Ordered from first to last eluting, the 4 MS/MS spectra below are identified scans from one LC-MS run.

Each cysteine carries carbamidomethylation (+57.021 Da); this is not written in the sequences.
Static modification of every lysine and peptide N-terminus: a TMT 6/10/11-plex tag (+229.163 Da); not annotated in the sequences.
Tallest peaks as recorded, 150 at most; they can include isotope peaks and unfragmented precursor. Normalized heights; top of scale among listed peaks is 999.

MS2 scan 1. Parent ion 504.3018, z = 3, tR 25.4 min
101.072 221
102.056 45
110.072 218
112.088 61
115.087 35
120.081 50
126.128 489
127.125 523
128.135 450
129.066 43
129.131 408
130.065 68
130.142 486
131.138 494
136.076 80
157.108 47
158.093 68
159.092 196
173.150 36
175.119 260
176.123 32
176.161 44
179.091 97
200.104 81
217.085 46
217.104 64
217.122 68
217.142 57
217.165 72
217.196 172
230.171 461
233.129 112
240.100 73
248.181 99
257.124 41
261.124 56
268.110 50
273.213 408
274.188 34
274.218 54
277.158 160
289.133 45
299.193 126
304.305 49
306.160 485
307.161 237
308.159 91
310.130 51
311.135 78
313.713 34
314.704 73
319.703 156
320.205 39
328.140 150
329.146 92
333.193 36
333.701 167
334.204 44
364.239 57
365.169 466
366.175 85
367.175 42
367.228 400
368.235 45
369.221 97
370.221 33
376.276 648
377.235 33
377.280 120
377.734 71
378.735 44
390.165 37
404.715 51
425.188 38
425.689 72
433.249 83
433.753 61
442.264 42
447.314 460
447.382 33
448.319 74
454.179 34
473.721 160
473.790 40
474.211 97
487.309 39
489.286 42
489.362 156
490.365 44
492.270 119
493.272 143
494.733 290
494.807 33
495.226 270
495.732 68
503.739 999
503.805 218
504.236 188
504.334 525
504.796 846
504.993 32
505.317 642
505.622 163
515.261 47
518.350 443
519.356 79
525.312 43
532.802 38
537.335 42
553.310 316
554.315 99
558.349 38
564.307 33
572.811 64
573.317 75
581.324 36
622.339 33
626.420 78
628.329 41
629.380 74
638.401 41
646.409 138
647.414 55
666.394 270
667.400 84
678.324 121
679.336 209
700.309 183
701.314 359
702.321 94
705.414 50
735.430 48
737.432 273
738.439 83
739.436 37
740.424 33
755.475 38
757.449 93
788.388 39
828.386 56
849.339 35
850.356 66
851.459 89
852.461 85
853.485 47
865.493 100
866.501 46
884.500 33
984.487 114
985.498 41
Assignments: 376.276 y(1), 127.125 reporter, 131.138 reporter, 126.128 reporter, 130.142 reporter, 230.171 tag ion, 447.314 y(2), 128.135 reporter, 518.350 y(3), 129.131 reporter, 367.228 b(1), 553.310 b(2), 737.432 b(4), 666.394 b(3), 101.072 imm Q, 110.072 imm H, 159.092 imm W, 333.701 b(3) 2+, 277.158 b(2) 2+, 646.409 y(4), 377.280 y(1) isotope, 865.493 b(5), 554.315 b(2) isotope, 369.221 b(4) 2+, 757.449 y(5)-NH3, 667.400 b(3) isotope, 433.249 b(5) 2+, 738.439 b(4) isotope, 519.356 y(3) isotope, 448.319 y(2) isotope, 629.380 y(4)-NH3, 433.753 b(5) 2+ isotope, 647.414 y(4) isotope, 866.501 b(5) isotope, 368.235 b(1) isotope, 334.204 b(3) 2+ isotope, 525.312 a(2), 638.401 a(3), 532.802 b(7) 2+, 739.436 b(4) 2nd isotope
What it could be:
#1 HWLAQQAAK (99%)
Monoisotopic mass: 1509.8822 Da; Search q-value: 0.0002; Observed mass: 1509.884 Da

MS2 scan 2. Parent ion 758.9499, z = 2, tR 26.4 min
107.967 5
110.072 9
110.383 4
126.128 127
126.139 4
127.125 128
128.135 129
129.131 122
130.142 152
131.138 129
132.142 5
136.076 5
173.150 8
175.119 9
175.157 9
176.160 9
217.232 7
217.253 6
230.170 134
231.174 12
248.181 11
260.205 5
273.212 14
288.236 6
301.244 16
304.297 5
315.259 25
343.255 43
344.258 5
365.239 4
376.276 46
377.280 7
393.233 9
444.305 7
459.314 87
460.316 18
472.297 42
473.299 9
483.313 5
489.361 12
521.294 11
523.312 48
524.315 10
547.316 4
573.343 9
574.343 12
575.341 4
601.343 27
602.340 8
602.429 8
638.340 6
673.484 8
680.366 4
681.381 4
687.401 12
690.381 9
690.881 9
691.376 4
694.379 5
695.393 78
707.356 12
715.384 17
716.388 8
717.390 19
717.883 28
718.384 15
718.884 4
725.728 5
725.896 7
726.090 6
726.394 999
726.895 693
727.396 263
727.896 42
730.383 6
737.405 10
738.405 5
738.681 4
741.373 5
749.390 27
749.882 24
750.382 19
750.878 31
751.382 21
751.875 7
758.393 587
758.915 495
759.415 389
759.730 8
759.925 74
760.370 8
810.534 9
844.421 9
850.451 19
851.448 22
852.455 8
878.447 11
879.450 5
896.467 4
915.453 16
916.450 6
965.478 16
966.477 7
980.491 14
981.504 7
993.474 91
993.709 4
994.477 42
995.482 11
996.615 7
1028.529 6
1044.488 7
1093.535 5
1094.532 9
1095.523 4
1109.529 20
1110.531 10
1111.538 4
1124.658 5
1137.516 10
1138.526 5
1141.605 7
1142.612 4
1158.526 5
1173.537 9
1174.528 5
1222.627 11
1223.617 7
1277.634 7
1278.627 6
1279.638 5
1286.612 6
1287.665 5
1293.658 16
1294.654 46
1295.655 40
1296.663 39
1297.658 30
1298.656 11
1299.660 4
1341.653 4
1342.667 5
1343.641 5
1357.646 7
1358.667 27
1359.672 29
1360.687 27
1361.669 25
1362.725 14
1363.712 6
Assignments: 130.142 reporter, 230.170 tag ion, 131.138 reporter, 128.135 reporter, 127.125 reporter, 126.128 reporter, 129.131 reporter, 376.276 y(1), 915.453 b(6), 707.356 b(4), 489.361 y(2), 231.174 tag ion isotope, 521.294 b(2), 393.233 b(1), 810.534 y(5), 110.072 imm H, 844.421 b(5), 673.484 y(4), 377.280 y(1) isotope, 1028.529 b(7), 916.450 b(6) isotope, 1124.658 y(8), 132.142 reporter isotope, 136.076 imm Y, 365.239 a(1)
What it could be:
#1 YQGEHALLK (90%)
Monoisotopic mass: 1515.8815 Da; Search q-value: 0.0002; Observed mass: 1515.885 Da
Probably co-isolated: LEENYDM(+15.99)K, 2+, precursor 758.39. Ions: 472.297 b(2), 523.312 y(2), 601.343 b(3), 638.340 y(3), 715.384 b(4), 878.447 b(5), 993.474 b(6), 1044.488 y(6), 1173.537 y(7)

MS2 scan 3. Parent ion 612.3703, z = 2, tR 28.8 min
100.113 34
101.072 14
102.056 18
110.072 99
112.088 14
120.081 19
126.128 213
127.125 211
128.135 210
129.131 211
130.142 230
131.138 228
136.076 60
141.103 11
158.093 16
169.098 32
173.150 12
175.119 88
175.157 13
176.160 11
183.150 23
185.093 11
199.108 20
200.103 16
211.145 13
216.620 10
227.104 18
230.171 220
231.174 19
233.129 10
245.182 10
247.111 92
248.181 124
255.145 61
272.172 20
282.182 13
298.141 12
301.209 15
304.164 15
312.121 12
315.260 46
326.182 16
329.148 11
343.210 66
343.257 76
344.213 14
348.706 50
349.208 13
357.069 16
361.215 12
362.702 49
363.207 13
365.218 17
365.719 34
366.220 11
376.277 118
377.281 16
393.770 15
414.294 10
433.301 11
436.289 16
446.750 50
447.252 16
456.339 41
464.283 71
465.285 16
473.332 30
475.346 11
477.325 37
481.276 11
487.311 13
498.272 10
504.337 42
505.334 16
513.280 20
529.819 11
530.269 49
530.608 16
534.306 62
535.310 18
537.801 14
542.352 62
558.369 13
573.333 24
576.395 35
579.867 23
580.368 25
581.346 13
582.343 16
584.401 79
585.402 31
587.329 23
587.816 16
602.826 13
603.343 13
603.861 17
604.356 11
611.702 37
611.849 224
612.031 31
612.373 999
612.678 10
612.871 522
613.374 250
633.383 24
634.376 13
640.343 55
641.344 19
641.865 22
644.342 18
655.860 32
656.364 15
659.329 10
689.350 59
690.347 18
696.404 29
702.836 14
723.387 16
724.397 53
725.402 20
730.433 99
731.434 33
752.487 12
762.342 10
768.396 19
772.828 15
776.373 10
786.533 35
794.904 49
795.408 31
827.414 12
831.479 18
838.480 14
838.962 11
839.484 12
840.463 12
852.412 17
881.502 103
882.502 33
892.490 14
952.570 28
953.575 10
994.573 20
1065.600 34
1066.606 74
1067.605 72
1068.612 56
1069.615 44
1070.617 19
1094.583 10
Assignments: 612.373 precursor 2+, 612.871 precursor 2+ isotope, 613.374 precursor 2+ 2nd isotope, 130.142 reporter, 131.138 reporter, 230.171 tag ion, 126.128 reporter, 127.125 reporter, 129.131 reporter, 128.135 reporter, 175.119 y(1), 584.401 b(3), 343.257 b(1), 343.210 y(3), 255.145 y(2)-NH3, 640.343 y(6), 315.260 a(1), 456.339 b(2), 585.402 b(3) isotope, 952.570 b(7), 272.172 y(2), 641.344 y(6) isotope, 231.174 tag ion isotope, 768.396 y(7), 102.056 imm E, 603.861 precursor-NH3 2+, 326.182 y(3)-NH3, 158.093 y(1)-NH3, 101.072 imm Q, 112.088 imm R-NH3, 344.213 y(3) isotope, 752.487 b(5), 953.575 b(7) isotope
What it could be:
#1 ILQPAEAPR (99%)
Monoisotopic mass: 1222.7237 Da; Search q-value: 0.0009; Observed mass: 1222.726 Da
Probably co-isolated: PHPYPALTPEQK, 3+, precursor 612.69. Ions: 376.277 y(1), 464.283 b(2), 504.337 y(2), 633.383 y(3), 724.397 b(4), 730.433 y(4), 831.479 y(5), 892.490 b(6)

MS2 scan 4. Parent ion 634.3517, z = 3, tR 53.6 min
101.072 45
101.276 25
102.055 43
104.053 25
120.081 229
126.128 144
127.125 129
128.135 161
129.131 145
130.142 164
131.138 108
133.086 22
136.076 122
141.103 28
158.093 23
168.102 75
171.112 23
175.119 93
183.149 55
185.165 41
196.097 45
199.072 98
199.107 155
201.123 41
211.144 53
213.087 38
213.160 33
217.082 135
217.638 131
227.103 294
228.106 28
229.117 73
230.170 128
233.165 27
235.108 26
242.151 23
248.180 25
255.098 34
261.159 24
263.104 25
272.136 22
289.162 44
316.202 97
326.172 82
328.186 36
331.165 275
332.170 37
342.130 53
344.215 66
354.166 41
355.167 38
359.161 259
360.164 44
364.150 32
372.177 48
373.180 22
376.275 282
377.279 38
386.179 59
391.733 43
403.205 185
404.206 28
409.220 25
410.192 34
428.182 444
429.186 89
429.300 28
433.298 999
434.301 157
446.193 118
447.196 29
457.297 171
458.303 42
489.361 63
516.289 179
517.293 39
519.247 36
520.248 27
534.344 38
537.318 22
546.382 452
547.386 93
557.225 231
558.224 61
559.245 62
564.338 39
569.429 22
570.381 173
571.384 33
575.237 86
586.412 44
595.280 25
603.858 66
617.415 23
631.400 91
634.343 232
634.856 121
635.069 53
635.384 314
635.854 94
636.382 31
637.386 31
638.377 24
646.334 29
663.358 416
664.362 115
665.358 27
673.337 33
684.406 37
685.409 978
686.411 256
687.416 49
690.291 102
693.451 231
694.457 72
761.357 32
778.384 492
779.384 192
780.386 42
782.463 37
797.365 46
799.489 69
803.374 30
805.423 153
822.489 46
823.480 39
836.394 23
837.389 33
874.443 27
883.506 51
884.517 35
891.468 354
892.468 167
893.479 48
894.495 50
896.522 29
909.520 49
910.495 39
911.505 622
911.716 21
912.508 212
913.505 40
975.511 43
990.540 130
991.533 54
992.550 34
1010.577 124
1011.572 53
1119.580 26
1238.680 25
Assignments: 685.409 b(4), 911.505 b(6), 778.384 y(6), 663.358 y(5), 891.468 y(7), 686.411 b(4) isotope, 120.081 imm F, 912.508 b(6) isotope, 779.384 y(6) isotope, 403.205 y(3), 516.289 y(4), 570.381 b(3), 457.297 b(2), 892.468 y(7) isotope, 130.142 reporter, 128.135 reporter, 129.131 reporter, 126.128 reporter, 990.540 y(8), 127.125 reporter, 230.170 tag ion, 1010.577 b(7), 664.362 y(5) isotope, 131.138 reporter, 175.119 y(1), 326.172 internal-LDP, 344.215 b(1), 386.179 y(3)-NH3, 1011.572 b(7) isotope, 342.130 internal-DPE, 883.506 a(6), 687.416 b(4) 2nd isotope, 893.479 y(7) 2nd isotope, 289.162 y(2), 102.055 imm E, 458.303 b(2) isotope, 780.386 y(6) 2nd isotope, 913.505 b(6) 2nd isotope, 517.293 y(4) isotope, 782.463 b(5), 328.186 internal-VLD, 571.384 b(3) isotope, 761.357 y(6)-NH3, 646.334 y(5)-NH3, 429.300 a(2), 404.206 y(3) isotope, 874.443 y(7)-NH3, 1119.580 y(9), 1238.680 b(9), 158.093 y(1)-NH3, 272.136 y(2)-NH3
What it could be:
#1 NLLDPEVLDFLNNR (99%)
Monoisotopic mass: 1900.0257 Da; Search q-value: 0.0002; Protein's organism: Rattus norvegicus; Observed mass: 1900.033 Da

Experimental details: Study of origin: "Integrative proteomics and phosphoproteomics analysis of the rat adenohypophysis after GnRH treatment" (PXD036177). The sample comes from Rattus norvegicus. The sample: material: adenohypophysis; multiplexed conditions: negative control and GnRH (gonadorelin) treated. Digestion enzyme: trypsin. MS instrument: Q Exactive HF | fragmentation: HCD.